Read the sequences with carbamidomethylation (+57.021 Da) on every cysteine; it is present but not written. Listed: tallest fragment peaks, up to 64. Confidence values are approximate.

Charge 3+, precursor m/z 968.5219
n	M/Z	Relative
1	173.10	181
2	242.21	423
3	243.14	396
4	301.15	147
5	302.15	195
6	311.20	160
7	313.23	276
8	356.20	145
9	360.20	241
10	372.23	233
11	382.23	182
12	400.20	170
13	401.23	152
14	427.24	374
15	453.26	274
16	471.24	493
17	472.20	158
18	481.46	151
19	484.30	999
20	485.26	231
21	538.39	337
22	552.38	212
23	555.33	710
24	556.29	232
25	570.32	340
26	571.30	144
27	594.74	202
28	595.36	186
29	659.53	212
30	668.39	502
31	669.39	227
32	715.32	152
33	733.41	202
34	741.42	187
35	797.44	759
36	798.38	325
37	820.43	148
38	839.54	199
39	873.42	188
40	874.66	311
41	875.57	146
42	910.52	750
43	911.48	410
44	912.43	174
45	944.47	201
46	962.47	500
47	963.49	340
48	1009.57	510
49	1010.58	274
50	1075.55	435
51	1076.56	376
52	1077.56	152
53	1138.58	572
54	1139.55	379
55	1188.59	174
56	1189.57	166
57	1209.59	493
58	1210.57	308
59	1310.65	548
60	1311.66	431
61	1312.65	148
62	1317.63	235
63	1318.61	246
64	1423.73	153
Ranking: {"VGATAAVYSAAILEYLTAEVLELAGNASK[+8.0142]": 0.99}
PTMs: a heavy SILAC label on K29
Molecular formula: C124[13C]6H211N29[15N]2O43
Calculated mass: 2902.5419 Da
Error: +0.7 ppm
Cleavages seen: 22 of 28
Residues the ladder does not order: V1-A5, S28-K29
Marked peaks: 484.30 (y_5); 797.44 (y_8); 910.52 (y_9); 555.33 (y_6); 1138.58 (y_11); 1310.65 (y_13); 1009.57 (y_10); 668.39 (y_7); 962.47 (b_11); 1209.59 (y_12); 471.24 (b_6); 1075.55 (b_12); 1311.66 (y_13 iso1); 242.21 (y_2); 911.48 (y_9 iso1); 1139.55 (y_11 iso1); 1076.56 (b_12 iso1); 427.24 (y_4); 570.32 (b_7); 963.49 (b_11 iso1); 798.38 (y_8 iso1); 874.66 (b_18-H2O++); 1210.57 (y_12 iso1); 313.23 (y_3); 453.26 (b_6-H2O); 1010.58 (y_10 iso1); 1317.63 (b_14); 372.23 (a_5); 556.29 (y_6 iso1); 485.26 (y_5 iso1); 669.39 (y_7 iso1); 659.53 (b_14++); 552.38 (b_7-H2O); 733.41 (b_8); 944.47 (b_11-H2O); 873.42 (b_10-H2O); 382.23 (b_5-H2O); 1188.59 (b_13); 400.20 (b_5); 311.20 (b_4-H2O); 472.20 (b_6 iso1); 1423.73 (y_14); 715.32 (b_8-H2O); 820.43 (b_9); 301.15 (a_4); 571.30 (b_7 iso1)

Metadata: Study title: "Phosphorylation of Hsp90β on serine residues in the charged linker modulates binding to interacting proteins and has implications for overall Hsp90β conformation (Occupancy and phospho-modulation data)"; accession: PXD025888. Source species: Homo sapiens. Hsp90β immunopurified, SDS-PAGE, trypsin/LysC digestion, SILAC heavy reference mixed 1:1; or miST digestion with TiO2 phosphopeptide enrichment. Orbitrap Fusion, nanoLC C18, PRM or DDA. Run on Orbitrap Fusion. MS2 resolution: low (0.5 m/z tolerance).